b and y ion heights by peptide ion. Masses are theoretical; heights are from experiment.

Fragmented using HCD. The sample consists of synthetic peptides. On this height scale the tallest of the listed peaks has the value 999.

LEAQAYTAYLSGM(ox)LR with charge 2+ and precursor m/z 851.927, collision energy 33
175.119 | 245 (y(1)); 243.134 | 999 (b(2))
288.203 | 105 (y(2)); 314.171 | 401 (b(3))
442.230 | 146 (b(4)); 492.260 | 194 (y(4))
513.267 | 159 (b(5)); 514.266 | 27 (y(9)^2)
579.292 | 413 (y(5)); 631.316 | 82 (y(11)^2)
676.330 | 30 (b(6)); 692.376 | 394 (y(6))
777.378 | 22 (b(7)); 855.439 | 618 (y(7))
926.476 | 540 (y(8)); 1011.478 | 170 (b(9))
1027.524 | 919 (y(9)); 1190.587 | 896 (y(10))
1261.625 | 645 (y(11)); 1389.683 | 119 (y(12))
1460.720 | 116 (y(13))

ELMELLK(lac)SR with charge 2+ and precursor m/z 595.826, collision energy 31
175.119 | 999 (y(1)); 243.134 | 660 (b(2))
262.151 | 181 (y(2)); 288.179 | 31 (y(4)^2)
374.174 | 124 (b(3)); 462.267 | 429 (y(3))
474.763 | 24 (y(7)^2); 503.217 | 30 (b(4))
575.351 | 538 (y(4)); 616.301 | 14 (b(5))
688.435 | 476 (y(5)); 817.478 | 481 (y(6))
948.518 | 417 (y(7))

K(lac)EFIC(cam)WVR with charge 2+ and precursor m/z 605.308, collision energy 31
175.119 | 644 (y(1)); 274.187 | 235 (y(2))
330.166 | 999 (b(2)); 440.729 | 22 (y(6)^2)
460.267 | 357 (y(3)); 477.234 | 879 (b(3))
590.318 | 114 (b(4)); 880.450 | 20 (y(6))

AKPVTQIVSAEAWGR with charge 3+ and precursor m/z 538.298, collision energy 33
175.119 | 112 (y(1)); 200.139 | 99 (b(2))
209.614 | 6 (y(3)^2); 232.140 | 97 (y(2))
245.132 | 12 (y(4)^2); 249.158 | 9 (b(5)^2)
297.192 | 4 (b(3)); 345.172 | 5 (y(6)^2)
369.729 | 25 (b(7)^2); 396.261 | 18 (b(4))
418.220 | 176 (y(3)); 419.263 | 5 (b(8)^2)
462.779 | 5 (b(9)^2); 489.257 | 349 (y(4))
497.308 | 17 (b(5)); 618.299 | 303 (y(5))
625.367 | 240 (b(6)); 689.337 | 235 (y(6))
738.451 | 222 (b(7)); 776.369 | 999 (y(7))
837.519 | 30 (b(8)); 875.437 | 260 (y(8))
924.551 | 18 (b(9)); 988.521 | 52 (y(9))
995.588 | 11 (b(10)); 1116.580 | 10 (y(10))
1124.631 | 5 (b(11)); 1217.627 | 28 (y(11))

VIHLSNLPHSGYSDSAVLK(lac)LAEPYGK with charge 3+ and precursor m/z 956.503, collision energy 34
147.113 | 105 (y(1)); 204.134 | 201 (y(2))
213.160 | 59 (b(2)); 350.219 | 549 (b(3))
367.198 | 131 (y(3)); 463.303 | 121 (b(4))
464.250 | 999 (y(4)); 506.290 | 40 (b(9)^2)
545.811 | 22 (y(9)^2); 550.335 | 28 (b(5))
578.317 | 18 (b(11)^2); 593.293 | 135 (y(5))
664.330 | 194 (y(6)); 664.378 | 52 (b(6))
760.878 | 36 (b(14)^2); 777.414 | 189 (y(7))
777.462 | 88 (b(7)); 804.394 | 64 (b(15)^2)
839.913 | 190 (b(16)^2); 889.447 | 179 (b(17)^2)
945.989 | 79 (b(18)^2); 977.530 | 200 (y(8))
997.497 | 42 (y(18)^2); 1011.573 | 19 (b(9))
1046.023 | 163 (y(19)^2); 1046.047 | 163 (b(19)^2)
1090.614 | 231 (y(9)); 1102.565 | 35 (y(20)^2)
1102.589 | 35 (b(20)^2); 1189.683 | 84 (y(10))
1203.103 | 53 (y(22)^2); 1259.645 | 22 (y(23)^2)
1328.174 | 47 (y(24)^2); 1347.752 | 52 (y(12))
1462.779 | 39 (y(13)); 1520.749 | 28 (b(14))
1549.811 | 62 (y(14)); 1678.818 | 34 (b(16))
1769.896 | 36 (y(16)); 1856.928 | 46 (y(17))
1890.971 | 17 (b(18))

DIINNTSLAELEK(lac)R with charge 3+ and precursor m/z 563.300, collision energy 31
175.119 | 747 (y(1)); 229.118 | 999 (b(2))
252.642 | 15 (y(3)^2); 309.184 | 175 (y(4)^2)
375.235 | 519 (y(2)); 409.224 | 127 (y(6)^2)
456.245 | 112 (b(4)); 504.278 | 848 (y(3))
570.288 | 83 (b(5)); 617.362 | 787 (y(4))
671.336 | 59 (b(6)); 730.391 | 73 (y(12)^2)
746.404 | 894 (y(5)); 757.391 | 17 (b(13)^2)
758.368 | 53 (b(7)); 817.441 | 692 (y(6))
871.452 | 50 (b(8)); 930.525 | 290 (y(7))
942.489 | 27 (b(9)); 1017.557 | 253 (y(8))
1071.532 | 19 (b(10)); 1118.605 | 145 (y(9))
1232.648 | 38 (y(10))

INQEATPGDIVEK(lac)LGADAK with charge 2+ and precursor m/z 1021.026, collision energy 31
147.113 | 122 (y(1)); 218.150 | 79 (y(2))
228.134 | 149 (b(2)); 333.177 | 25 (y(3))
356.193 | 220 (b(3)); 461.235 | 204 (y(5))
485.235 | 161 (b(4)); 556.273 | 179 (b(5))
574.320 | 71 (y(6)); 657.320 | 126 (b(6))
692.870 | 144 (y(13)^2); 734.370 | 39 (b(13)^2)
743.393 | 27 (y(14)^2); 754.373 | 22 (b(7))
819.423 | 90 (b(15)^2); 843.433 | 13 (y(16)^2)
854.941 | 14 (b(16)^2); 903.478 | 20 (y(8))
912.455 | 13 (b(17)^2); 947.973 | 31 (b(18)^2)
1002.547 | 339 (y(9)); 1115.631 | 45 (y(10))
1230.658 | 28 (y(11)); 1287.679 | 42 (y(12))
1384.732 | 999 (y(13)); 1467.733 | 37 (b(13))
1485.780 | 108 (y(14)); 1556.817 | 147 (y(15))
1685.859 | 104 (y(16)); 1708.875 | 25 (b(16))

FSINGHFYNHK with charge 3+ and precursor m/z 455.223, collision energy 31
147.113 | 488 (y(1)); 235.108 | 342 (b(2))
284.172 | 183 (y(2)); 328.661 | 7 (b(6)^2)
348.192 | 5 (b(3)); 398.215 | 197 (y(3))
423.206 | 278 (y(6)^2); 451.717 | 134 (y(7)^2)
462.235 | 47 (b(4)); 483.727 | 13 (b(8)^2)
508.738 | 715 (y(8)^2); 519.256 | 12 (b(5))
561.278 | 191 (y(4)); 565.281 | 373 (y(9)^2)
608.797 | 999 (y(10)^2); 656.315 | 90 (b(6))
708.346 | 530 (y(5)); 803.383 | 14 (b(7))
845.405 | 141 (y(6)); 902.427 | 258 (y(7))
966.447 | 3 (b(8)); 1016.470 | 201 (y(8))
1080.490 | 2 (b(9))